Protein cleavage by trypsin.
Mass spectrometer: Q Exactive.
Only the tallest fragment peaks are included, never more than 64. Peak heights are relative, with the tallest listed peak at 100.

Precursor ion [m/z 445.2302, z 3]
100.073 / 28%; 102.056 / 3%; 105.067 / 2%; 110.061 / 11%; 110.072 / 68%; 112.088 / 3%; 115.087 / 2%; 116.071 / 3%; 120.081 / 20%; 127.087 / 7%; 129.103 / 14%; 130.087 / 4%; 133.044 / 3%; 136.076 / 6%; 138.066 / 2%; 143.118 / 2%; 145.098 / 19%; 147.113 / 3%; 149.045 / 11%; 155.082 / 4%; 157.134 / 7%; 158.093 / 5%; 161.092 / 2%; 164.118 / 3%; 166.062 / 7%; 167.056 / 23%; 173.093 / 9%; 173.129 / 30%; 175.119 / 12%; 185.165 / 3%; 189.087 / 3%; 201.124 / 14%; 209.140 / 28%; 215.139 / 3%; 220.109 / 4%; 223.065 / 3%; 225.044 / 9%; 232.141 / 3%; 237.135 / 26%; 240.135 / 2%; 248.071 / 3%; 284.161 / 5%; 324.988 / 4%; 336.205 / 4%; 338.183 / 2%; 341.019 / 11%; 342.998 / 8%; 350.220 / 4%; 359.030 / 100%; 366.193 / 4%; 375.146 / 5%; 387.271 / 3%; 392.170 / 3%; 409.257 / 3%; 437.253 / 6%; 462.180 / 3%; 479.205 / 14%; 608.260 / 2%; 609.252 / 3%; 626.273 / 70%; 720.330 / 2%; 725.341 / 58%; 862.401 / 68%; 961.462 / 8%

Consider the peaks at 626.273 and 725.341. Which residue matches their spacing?
Spacing 99.068 -> valine (V), residue mass 99.068.

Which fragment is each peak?
175.119 is y1 | 232.141 is y2 | 392.170 is y3 | 479.205 is y4 | 626.273 is y5 | 725.341 is y6 | 862.401 is y7 | 961.462 is y8 | 173.093 is b2 | 158.093 is y1-NH3 | 375.146 is y3-NH3 | 462.180 is y4-NH3 | 608.260 is y5-H2O | 609.252 is y5-NH3 | 155.082 is b2-H2O | 145.098 is a2 | 161.092 is internal TS-CO | 173.129 is internal SL-CO | 189.087 is internal TS | 201.124 is internal SL | 209.140 is internal VH-CO | 237.135 is internal VH | 248.071 is internal SC(cam) | 336.205 is internal VHV | 350.220 is internal LVH | 437.253 is internal SLVH | 110.072 is imm. H | 112.088 is imm. R-NH3 | 120.081 is imm. F | 133.044 is imm. C(cam)

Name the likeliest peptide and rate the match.
1. ATSLVHVFSC(cam)GR [99%]

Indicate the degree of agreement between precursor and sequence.
Taking 445.2276 as the calculated m/z, the error equals +5.9 ppm.

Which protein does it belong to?
Polymer-forming cytoskeletal protein (FUT82_00295, A0A0B7GV06, Treponema phagedenis), residues 81 to 92.

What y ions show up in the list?
y1, y2, y3, y4, y5, y6, y7 and y8.